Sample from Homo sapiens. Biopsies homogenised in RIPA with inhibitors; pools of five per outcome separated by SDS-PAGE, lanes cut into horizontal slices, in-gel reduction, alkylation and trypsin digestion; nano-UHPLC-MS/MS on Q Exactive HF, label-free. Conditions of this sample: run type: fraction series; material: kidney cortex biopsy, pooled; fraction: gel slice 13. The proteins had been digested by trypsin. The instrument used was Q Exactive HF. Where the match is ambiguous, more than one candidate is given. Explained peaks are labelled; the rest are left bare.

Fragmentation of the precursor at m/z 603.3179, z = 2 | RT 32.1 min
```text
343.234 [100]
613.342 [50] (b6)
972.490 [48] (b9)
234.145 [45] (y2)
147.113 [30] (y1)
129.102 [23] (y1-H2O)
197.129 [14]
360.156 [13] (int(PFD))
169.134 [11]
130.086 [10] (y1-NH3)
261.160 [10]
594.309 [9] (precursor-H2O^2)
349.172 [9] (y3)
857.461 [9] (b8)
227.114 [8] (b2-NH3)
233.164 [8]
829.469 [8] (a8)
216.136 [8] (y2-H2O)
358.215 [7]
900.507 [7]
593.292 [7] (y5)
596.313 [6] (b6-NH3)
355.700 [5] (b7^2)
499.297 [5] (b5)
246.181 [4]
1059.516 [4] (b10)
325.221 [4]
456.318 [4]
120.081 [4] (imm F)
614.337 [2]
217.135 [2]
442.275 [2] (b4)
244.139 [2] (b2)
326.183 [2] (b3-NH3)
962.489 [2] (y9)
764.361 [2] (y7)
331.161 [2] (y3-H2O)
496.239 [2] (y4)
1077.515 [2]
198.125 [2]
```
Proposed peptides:
1) SRVVGNPFDSK, 99%
Calculated monoisotopic mass: 1204.6200 Da | Error: +1.0 ppm | Bonds covered: 8 of 10 | Protein: Aldehyde dehydrogenase, mitochondrial (ALDH2, P05091) | Measured neutral mass: 1204.621 Da | Order not fixed by the main ion series: S1-R2